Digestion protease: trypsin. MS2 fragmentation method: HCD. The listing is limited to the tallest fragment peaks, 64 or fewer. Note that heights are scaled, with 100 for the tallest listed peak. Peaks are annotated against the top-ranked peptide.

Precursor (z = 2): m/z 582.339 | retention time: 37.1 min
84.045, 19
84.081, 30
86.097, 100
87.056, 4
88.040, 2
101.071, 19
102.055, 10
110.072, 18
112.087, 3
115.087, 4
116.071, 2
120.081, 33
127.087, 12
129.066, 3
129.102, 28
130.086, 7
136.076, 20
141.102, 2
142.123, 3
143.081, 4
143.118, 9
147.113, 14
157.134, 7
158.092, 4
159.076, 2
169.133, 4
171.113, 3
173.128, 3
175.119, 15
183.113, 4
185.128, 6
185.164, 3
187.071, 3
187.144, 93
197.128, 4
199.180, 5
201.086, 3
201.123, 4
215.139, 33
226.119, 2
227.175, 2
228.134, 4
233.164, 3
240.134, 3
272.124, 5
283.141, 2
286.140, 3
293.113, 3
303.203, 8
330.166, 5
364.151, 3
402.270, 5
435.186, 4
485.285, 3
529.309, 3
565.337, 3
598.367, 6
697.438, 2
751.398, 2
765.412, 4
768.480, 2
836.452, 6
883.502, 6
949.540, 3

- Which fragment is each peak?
  147.11 [y1 +K]; 303.20 [y3 +GV]; 402.27 [y4 +V]; 565.34 [y5 +Y]; 765.41 [y7 +AE]; 836.45 [y8 +A]; 949.54 [y9 +I]; 215.14 [b2 +TL]; 129.10 [y1-H2O]; 130.09 [y1-NH3]; 197.13 [b2-H2O]; 187.14 [a2]; 115.09 [int. AA-CO]; 143.08 [int. AA]; 157.13 [int. IA-CO]; 185.13 [int. IA]; 199.18 [int. LI-CO]; 201.09 [int. AE]; 227.18 [int. LI]; 272.12 [int. AAE]; 293.11 [int. EY]; 364.15 [int. AEY]; 435.19 [int. AAEY]; 84.05 [E-H2O immonium]; 84.08 [K-NH3 immonium]; 86.10 [L/I immonium]; 102.06 [E immonium]; 136.08 [Y immonium]

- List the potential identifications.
  TLIAAEYVGVK, 99%

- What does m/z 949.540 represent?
  The ion observed at m/z 949.540 is y9. It represents the last 9 residues (IAAEYVGVK), charge 1+.

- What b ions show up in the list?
  b2.